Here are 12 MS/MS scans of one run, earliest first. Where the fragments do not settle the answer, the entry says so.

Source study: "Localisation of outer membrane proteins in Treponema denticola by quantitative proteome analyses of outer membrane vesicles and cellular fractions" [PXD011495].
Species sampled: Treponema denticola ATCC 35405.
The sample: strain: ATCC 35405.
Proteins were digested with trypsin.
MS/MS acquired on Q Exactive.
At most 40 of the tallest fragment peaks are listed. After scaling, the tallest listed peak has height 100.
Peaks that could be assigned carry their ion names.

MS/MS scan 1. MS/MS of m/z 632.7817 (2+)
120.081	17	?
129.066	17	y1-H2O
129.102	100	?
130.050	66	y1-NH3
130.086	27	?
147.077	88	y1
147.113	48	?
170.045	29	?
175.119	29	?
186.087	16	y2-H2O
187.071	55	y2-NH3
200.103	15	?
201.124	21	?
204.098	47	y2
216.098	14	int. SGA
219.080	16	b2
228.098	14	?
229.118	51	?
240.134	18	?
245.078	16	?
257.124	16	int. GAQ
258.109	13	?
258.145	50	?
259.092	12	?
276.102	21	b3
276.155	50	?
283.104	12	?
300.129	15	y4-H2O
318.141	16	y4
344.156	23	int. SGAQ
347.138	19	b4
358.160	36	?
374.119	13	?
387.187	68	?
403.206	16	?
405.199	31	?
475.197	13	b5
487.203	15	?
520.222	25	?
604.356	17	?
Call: MSGAQVSGTQGGGQ
ID confidence: 99%
Runners-up: none close

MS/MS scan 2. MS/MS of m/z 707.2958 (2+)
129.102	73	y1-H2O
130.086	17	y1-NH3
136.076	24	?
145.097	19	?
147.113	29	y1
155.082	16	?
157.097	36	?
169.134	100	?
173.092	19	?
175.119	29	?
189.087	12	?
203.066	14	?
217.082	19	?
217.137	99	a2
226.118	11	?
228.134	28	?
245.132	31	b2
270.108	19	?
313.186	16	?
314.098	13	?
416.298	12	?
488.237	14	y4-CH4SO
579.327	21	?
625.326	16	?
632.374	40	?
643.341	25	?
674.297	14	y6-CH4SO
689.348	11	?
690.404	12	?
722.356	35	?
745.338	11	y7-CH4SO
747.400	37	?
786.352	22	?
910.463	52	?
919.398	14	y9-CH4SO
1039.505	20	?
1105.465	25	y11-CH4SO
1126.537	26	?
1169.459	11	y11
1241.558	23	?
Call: IMADSSAADM(ox)EEK
ID confidence: 60%
Runners-up: something else 40%

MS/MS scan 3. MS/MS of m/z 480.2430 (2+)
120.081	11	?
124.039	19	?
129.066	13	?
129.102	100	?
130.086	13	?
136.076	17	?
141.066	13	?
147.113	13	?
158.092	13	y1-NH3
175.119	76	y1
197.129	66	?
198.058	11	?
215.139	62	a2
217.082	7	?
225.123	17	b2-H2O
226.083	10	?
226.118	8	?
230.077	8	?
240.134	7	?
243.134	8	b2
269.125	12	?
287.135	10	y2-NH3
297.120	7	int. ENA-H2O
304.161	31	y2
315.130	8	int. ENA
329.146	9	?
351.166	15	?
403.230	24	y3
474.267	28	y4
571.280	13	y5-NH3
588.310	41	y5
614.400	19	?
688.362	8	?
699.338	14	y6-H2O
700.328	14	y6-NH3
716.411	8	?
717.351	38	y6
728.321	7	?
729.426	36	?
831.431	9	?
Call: ELENAVER
ID confidence: 99%
Runners-up: none close

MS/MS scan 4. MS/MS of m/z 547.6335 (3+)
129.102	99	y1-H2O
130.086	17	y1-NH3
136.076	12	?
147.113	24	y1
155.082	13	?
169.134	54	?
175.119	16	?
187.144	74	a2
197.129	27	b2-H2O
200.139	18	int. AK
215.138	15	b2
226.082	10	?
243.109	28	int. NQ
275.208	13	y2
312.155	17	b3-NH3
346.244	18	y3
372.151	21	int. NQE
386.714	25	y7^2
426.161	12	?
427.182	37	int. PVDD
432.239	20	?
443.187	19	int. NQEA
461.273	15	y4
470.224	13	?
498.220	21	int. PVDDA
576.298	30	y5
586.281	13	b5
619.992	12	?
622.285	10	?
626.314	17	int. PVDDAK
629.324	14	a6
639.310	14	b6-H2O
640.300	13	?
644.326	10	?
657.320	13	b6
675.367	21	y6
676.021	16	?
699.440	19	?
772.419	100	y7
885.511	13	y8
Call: TLNQEAVIPVDDAKK
ID confidence: 99%
Runners-up: none close

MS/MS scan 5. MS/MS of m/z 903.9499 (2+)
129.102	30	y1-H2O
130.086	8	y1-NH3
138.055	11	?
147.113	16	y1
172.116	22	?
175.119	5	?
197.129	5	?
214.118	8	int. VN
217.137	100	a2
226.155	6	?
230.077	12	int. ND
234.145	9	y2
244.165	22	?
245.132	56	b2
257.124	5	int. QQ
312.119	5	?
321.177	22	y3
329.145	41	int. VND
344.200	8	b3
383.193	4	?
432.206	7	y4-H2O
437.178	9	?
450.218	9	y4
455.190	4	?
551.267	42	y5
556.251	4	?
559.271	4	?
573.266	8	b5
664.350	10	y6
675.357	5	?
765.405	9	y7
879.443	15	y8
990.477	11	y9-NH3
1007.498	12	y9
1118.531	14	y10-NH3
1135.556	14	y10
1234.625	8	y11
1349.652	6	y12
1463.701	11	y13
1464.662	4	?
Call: MIVNDVQQNTITESSK
ID confidence: 99%
Runners-up: none close

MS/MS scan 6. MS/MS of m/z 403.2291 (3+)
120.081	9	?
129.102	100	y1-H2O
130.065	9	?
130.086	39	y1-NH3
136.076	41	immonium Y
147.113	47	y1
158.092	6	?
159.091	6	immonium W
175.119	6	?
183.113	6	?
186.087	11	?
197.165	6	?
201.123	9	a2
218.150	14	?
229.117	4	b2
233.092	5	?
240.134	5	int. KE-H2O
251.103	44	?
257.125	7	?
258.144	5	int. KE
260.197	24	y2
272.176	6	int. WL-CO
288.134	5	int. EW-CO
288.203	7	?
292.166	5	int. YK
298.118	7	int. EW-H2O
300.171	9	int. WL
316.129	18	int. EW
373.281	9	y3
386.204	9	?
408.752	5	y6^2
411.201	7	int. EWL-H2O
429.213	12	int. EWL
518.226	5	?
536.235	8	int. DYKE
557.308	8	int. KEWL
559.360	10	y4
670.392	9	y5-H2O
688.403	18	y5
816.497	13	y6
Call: IDYKEWLLK
ID confidence: 99%
Runners-up: none close

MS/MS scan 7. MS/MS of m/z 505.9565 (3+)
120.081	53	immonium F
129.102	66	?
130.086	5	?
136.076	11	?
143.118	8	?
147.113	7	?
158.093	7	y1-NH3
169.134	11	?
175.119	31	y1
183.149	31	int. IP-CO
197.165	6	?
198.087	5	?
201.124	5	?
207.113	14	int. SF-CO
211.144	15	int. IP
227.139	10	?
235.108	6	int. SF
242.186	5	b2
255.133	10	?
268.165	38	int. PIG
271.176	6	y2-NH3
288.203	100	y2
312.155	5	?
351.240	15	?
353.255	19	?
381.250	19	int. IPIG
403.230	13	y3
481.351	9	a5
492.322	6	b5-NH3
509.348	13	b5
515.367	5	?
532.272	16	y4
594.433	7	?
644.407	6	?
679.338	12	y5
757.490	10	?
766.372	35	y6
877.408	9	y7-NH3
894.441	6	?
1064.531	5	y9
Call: KIPIGIQSFEDLR
ID confidence: 99%
Runners-up: none close

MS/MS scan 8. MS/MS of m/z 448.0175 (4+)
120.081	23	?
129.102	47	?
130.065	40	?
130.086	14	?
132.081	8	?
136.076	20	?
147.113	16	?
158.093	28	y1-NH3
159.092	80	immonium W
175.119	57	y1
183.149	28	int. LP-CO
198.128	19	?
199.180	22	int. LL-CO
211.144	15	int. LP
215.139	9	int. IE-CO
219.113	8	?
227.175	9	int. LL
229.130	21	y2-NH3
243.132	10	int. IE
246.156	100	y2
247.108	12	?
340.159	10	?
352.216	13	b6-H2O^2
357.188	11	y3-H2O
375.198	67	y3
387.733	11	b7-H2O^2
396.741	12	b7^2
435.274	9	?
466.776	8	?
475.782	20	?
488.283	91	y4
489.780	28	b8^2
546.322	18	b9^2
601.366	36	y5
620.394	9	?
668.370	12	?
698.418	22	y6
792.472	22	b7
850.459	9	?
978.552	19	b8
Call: KLLQHTAWLPLIEAR
ID confidence: 99%
Runners-up: none close

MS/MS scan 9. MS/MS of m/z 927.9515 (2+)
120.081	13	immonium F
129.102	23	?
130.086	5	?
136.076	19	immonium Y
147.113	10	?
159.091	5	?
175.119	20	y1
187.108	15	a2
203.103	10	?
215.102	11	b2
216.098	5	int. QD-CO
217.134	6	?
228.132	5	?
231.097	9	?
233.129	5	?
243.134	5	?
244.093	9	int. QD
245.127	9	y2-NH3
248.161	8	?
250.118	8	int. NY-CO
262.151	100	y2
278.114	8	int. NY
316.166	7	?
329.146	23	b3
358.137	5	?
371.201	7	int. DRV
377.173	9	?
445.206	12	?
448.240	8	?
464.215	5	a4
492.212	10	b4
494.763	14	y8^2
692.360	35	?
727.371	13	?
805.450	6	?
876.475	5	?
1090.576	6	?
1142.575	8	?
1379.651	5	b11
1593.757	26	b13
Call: DVNYIFDIQDRVDSR
ID confidence: 99%
Runners-up: none close

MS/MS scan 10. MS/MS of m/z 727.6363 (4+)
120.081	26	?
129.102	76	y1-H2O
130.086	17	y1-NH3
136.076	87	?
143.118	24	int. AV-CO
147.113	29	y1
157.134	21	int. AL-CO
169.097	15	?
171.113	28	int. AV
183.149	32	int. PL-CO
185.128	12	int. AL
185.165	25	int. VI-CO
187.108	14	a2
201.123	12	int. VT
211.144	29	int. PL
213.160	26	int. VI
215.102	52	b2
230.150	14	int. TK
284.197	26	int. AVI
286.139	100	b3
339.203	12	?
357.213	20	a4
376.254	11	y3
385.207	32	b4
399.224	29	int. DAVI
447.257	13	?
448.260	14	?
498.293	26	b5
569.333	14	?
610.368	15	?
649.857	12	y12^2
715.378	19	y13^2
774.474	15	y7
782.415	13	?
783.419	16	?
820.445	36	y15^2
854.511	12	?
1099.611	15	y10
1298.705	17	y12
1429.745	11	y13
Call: VDAVIVALGNDSNPLMAQTSHGLEVTKK
ID confidence: 90%
Runners-up: none close

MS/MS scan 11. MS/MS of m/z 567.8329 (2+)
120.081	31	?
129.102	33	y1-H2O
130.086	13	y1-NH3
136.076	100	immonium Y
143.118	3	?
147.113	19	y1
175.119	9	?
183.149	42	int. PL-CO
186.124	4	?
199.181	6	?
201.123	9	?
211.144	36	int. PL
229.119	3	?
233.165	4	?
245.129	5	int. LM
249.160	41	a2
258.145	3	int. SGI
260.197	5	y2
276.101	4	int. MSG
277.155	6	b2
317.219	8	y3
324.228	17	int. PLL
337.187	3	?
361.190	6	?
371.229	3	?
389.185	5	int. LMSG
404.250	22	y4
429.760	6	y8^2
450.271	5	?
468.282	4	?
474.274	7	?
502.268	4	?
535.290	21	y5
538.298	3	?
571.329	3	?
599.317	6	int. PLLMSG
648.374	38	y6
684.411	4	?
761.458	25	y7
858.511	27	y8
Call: IYPLLMSGIK
ID confidence: 99%
Runners-up: none close

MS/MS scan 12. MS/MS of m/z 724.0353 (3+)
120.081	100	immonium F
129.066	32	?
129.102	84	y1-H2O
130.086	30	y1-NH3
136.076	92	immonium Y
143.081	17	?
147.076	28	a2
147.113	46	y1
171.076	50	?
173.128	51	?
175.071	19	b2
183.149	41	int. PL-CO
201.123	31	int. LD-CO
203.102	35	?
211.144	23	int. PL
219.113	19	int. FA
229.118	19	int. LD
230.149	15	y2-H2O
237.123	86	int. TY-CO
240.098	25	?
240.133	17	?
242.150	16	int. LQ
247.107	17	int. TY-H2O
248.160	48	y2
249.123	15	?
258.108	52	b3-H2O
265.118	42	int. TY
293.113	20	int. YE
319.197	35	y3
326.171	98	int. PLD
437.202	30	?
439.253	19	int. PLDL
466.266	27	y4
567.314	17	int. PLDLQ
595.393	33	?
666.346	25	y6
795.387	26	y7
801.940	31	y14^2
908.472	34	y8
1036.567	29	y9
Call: SSTYEPLDLQKLEAEFATK
ID confidence: 99%
Runners-up: none close